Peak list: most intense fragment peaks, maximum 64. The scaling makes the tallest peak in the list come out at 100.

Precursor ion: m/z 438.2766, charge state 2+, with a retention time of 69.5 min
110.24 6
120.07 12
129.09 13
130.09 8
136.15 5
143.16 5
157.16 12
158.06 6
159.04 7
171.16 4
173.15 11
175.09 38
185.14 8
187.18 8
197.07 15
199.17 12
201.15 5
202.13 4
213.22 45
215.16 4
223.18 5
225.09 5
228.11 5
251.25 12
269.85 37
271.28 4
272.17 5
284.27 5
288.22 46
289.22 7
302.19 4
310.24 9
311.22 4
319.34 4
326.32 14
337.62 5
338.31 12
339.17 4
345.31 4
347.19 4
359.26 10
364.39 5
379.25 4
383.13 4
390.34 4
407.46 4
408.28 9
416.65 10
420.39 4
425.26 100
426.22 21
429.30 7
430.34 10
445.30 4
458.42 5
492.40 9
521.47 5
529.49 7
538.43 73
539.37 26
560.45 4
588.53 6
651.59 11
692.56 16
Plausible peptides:
  [Gln->pyro-Glu]-QLILHLR - high
Molecular formula: C41H70N12O9
Calculated monoisotopic mass: 874.5389 Da
Precursor mass error: -0.3 ppm
Explained intensity: 57%
Bond coverage: 5 of 6
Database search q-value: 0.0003
Measured neutral mass: 874.539 Da
Order not shown by the fragments: Q1-L2
Interpreted peaks:
ion	m/z
immonium H	110.24
y1-H2O	157.16
y1	175.09
a2	197.07
b2	225.09
y4(2+)	269.85
y2-NH3	271.28
y2	288.22
a3	310.24
y5(2+)	326.32
b3	338.31
y3-NH3	408.28
y3	425.26
y3 isotope	426.22
y4	538.43
y4 isotope	539.37
b5	588.53
y5	651.59

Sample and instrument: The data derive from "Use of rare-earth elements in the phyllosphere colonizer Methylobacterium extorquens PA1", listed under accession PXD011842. The sample was prepared from Methylorubrum extorquens PA1. Experimental condition: strain: PA1; material: bacterial cells. Protein cleavage by trypsin. Fragmentation: HCD; instrument: Orbitrap Fusion. MS2 resolution: low (0.5 m/z tolerance).